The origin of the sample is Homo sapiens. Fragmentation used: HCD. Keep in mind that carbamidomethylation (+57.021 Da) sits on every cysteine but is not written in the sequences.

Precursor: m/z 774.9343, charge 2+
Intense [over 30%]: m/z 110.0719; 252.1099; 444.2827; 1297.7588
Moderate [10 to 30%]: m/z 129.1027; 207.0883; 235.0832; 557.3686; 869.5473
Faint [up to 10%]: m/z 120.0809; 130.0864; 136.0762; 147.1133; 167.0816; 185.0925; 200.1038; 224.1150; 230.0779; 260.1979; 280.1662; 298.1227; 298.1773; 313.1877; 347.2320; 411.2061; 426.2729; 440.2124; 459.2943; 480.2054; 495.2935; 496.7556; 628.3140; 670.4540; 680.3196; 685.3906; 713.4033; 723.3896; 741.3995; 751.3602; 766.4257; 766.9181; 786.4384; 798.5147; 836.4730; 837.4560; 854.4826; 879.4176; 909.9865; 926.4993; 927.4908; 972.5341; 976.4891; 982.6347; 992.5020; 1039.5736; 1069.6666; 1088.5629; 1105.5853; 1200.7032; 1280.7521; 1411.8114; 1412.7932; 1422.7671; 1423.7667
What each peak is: {"y(1)": 147.1133, "y(2)": 260.1979, "y(3)": 347.2320, "y(4)": 444.2827, "y(5)": 557.3686, "y(6)": 670.4540, "y(7)": 798.5147, "y(8)": 869.5473, "y(9)": 982.6347, "y(10)": 1069.6666, "y(11)": 1200.7032, "y(12)": 1297.7588, "y(13)": 1411.8114, "b(2)": 252.1099, "b(4)": 480.2054, "b(6)": 680.3196, "b(7)": 751.3602, "b(8)": 879.4176, "b(8)²⁺": 440.2124, "b(9)": 992.5020, "b(9)²⁺": 496.7556, "b(10)": 1105.5853, "y(1)-H2O": 129.1027, "y(1)-NH3": 130.0864, "y(4)-H2O": 426.2729, "b(2)-NH3": 235.0832, "b(10)-NH3": 1088.5629, "a(2)": 224.1150, "parent-NH3²⁺": 766.4257, "int PS-H2O": 167.0816, "int PS": 185.0925, "int AQ": 200.1038, "int LPS-H2O": 280.1662, "int LPS": 298.1773, "int IAQ": 313.1877, "int PMSIAQ": 628.3140, "immonium H": 110.0719}
Candidate: HNPMSIAQILPSLK (confidence 0.99)
Molecular formula: C69H117N19O19S; Precursor error: +3.0 ppm; From protein: Cobalamin binding intrinsic factor (CBLIF, P27352); Location: 263-276; Protein's organism: Homo sapiens; Observed mass: 1547.854 Da; Order not fixed by the main ion series: none